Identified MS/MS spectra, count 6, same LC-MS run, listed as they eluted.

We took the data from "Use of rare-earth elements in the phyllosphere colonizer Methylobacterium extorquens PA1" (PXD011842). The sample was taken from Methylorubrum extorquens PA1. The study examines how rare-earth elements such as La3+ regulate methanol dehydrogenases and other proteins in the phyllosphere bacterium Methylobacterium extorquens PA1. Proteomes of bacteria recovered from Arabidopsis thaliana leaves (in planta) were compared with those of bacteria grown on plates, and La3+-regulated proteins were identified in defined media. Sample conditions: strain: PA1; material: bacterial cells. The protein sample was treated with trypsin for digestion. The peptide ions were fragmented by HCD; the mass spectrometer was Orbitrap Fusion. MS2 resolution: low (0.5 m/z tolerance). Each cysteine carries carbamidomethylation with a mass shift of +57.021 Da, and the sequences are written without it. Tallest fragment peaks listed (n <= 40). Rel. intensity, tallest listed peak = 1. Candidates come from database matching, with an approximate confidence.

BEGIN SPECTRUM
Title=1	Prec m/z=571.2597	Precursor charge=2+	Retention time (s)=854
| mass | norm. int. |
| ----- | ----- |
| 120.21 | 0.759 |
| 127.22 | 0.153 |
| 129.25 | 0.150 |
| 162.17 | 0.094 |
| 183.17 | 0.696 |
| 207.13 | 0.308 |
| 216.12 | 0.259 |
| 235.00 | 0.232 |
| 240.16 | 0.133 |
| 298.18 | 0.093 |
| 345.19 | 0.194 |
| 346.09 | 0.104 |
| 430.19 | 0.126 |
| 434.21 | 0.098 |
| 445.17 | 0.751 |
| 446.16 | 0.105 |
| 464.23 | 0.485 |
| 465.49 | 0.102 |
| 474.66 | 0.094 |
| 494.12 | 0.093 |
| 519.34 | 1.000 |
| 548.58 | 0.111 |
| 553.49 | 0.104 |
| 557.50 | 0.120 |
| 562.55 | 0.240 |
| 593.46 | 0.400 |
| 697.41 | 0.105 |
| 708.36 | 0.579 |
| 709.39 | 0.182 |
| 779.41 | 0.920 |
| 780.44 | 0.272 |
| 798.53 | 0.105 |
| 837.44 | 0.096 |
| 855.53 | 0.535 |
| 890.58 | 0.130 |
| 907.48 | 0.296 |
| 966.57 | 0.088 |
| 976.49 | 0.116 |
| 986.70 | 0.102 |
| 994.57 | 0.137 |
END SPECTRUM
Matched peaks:
mz,ion
779.41,y7
708.36,y6
464.23,y4
593.46,y5
207.13,a2
907.48,y8
780.44,y7 isotope
562.55,p-H2O²⁺
235.00,b2
345.19,b3-H2O
709.39,y6 isotope
994.57,y9
976.49,y9-H2O
434.21,b4
Interpretation: FSQADESTTR (confidence 99%)
Theoretical neutral mass: 1140.5047 Da | Explained intensity: 42% | Measured neutral mass: 1140.505 Da

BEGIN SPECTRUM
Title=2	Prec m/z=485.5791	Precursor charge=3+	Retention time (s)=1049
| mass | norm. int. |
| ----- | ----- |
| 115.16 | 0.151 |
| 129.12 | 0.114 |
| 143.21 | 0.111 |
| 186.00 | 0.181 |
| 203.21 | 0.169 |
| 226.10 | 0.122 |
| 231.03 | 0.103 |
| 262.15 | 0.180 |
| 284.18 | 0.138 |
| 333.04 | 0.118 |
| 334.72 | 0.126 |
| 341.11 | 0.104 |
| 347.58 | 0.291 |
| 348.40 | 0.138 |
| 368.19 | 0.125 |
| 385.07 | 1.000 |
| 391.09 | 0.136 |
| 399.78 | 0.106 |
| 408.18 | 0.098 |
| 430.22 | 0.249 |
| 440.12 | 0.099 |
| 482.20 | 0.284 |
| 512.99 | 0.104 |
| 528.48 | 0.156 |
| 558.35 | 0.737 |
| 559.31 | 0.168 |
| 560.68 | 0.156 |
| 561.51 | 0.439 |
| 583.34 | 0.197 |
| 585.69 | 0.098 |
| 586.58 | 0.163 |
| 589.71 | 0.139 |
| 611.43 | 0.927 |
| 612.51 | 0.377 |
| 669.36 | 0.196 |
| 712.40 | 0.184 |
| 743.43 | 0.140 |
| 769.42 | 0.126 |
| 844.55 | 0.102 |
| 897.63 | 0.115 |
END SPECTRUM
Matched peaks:
mz,ion
385.07,b7²⁺ or b3
611.43,b5
558.35,y6
561.51,b11²⁺
612.51,b5 isotope
482.20,b4
430.22,y4
583.34,a5
669.36,y7-NH3
712.40,b6
262.15,y2
559.31,y6 isotope
743.43,y8
769.42,b7
334.72,y7-H2O²⁺
368.19,b3-NH3
129.12,a1 or y1-H2O
844.55,y9
Interpretation: RIDPETGQAGPADK (confidence 99%)
Theoretical neutral mass: 1453.7161 Da | Explained intensity: 65% | Measured neutral mass: 1453.715 Da

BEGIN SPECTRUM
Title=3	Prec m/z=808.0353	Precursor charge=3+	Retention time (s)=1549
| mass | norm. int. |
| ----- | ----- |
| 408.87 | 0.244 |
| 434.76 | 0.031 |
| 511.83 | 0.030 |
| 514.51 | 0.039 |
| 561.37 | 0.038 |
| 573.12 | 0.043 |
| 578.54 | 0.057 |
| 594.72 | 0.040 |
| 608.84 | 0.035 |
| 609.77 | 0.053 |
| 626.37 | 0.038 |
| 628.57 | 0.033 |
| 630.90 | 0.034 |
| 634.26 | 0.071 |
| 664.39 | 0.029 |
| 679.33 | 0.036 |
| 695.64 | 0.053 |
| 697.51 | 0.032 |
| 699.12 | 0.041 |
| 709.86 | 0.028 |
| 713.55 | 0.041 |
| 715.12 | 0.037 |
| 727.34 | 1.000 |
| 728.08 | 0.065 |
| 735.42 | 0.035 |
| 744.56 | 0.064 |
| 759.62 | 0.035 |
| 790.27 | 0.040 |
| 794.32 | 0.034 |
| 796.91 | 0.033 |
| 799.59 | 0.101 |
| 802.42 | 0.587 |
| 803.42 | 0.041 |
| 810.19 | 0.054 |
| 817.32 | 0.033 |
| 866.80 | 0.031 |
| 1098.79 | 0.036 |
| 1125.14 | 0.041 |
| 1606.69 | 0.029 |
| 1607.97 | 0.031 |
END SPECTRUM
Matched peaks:
mz,ion
727.34,y18³⁺
802.42,p-H2O³⁺
408.87,y7²⁺
799.59,y7-NH3 or y14-H2O²⁺
735.42,y13²⁺
1606.69,b13
Interpretation: QDYRQDFGQQPQDGRENQGR (confidence 90%)
Theoretical neutral mass: 2421.0806 Da | Explained intensity: 59% | Measured neutral mass: 2421.084 Da

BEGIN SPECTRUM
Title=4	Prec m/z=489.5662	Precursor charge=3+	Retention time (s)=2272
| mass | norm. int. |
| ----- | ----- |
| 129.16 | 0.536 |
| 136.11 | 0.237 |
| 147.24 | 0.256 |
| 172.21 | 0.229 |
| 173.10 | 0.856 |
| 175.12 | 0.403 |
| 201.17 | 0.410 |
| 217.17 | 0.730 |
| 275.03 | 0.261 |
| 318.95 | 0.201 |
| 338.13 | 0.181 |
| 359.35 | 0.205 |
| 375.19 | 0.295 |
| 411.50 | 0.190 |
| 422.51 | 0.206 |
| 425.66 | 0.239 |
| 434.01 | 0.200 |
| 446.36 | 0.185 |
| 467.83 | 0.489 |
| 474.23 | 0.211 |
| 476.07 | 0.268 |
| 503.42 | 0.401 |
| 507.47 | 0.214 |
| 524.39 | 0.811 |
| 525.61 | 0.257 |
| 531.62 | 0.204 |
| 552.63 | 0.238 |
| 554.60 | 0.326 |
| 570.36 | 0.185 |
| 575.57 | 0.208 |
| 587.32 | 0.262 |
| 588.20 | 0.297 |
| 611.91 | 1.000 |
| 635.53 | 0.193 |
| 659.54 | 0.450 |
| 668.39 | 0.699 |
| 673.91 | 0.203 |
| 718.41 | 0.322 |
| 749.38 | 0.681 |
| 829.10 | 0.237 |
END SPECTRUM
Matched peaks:
mz,ion
611.91,y9²⁺
524.39,y3
217.17,a2
668.39,y10²⁺
749.38,y5
175.12,y1
554.60,y8²⁺
718.41,b6
375.19,y5²⁺
476.07,y7²⁺
136.11,imm Y
338.13,y2
Interpretation: MIDRSDPQWYR (confidence 99%)
Theoretical neutral mass: 1465.6772 Da | Explained intensity: 43% | Measured neutral mass: 1465.677 Da

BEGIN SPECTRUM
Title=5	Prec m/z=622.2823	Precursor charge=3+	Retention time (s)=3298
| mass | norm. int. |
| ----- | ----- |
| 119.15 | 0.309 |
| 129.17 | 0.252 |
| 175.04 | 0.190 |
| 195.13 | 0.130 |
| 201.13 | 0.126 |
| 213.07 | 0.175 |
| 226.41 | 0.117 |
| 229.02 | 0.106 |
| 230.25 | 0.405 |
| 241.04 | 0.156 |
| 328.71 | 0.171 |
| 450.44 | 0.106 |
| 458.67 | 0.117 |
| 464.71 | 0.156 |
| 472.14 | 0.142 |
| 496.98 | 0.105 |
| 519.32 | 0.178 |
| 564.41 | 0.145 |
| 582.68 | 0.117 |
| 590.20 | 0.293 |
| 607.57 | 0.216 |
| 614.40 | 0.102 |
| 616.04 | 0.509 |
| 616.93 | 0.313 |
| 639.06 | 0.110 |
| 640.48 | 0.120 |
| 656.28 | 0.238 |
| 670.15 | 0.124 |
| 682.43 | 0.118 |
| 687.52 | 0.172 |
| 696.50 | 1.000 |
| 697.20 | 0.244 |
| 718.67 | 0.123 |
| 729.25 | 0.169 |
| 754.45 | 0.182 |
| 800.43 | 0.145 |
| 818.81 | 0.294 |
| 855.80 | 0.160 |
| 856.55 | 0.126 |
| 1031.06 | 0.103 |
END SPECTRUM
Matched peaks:
mz,ion
696.50,y11²⁺
230.25,b2
818.81,y13²⁺
590.20,y9²⁺
656.28,y5
175.04,y1
519.32,y4
213.07,b2-NH3
687.52,y11-H2O²⁺
328.71,y5²⁺
464.71,y11³⁺
458.67,b8²⁺ or y11-H2O³⁺
Interpretation: TQEDPDTQFFHACLR (confidence 90%)
Theoretical neutral mass: 1863.8210 Da | Explained intensity: 42% | Measured neutral mass: 1863.825 Da

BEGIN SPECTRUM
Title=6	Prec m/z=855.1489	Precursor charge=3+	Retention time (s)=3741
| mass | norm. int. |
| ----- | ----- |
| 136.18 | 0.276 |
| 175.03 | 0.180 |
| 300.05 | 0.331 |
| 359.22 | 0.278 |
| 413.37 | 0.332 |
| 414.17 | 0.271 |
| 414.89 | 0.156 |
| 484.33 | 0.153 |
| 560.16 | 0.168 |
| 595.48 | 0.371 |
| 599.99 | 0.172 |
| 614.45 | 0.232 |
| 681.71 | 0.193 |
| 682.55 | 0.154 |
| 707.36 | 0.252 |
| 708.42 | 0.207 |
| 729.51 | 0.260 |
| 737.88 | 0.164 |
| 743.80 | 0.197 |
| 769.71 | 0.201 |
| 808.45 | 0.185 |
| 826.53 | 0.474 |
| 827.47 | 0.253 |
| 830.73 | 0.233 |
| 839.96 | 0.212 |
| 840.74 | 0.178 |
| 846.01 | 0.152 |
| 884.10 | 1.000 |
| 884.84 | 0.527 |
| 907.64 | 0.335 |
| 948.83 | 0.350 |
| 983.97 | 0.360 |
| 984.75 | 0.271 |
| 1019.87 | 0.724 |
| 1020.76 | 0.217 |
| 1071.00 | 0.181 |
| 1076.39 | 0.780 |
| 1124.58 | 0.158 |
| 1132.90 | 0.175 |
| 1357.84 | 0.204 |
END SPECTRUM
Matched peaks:
mz,ion
884.10,y17²⁺
1076.39,y21²⁺
1019.87,y20²⁺
826.53,y16-H2O²⁺
983.97,y19²⁺
948.83,y18²⁺
907.64,y9
413.37,b4
300.05,b3
1357.84,y13
743.80,y14²⁺
175.03,y1
1132.90,y22²⁺
Interpretation: LGEILAAEPAIKSPEHPVALPSPAR (confidence 90%)
Theoretical neutral mass: 2562.4170 Da | Explained intensity: 47% | Measured neutral mass: 2562.425 Da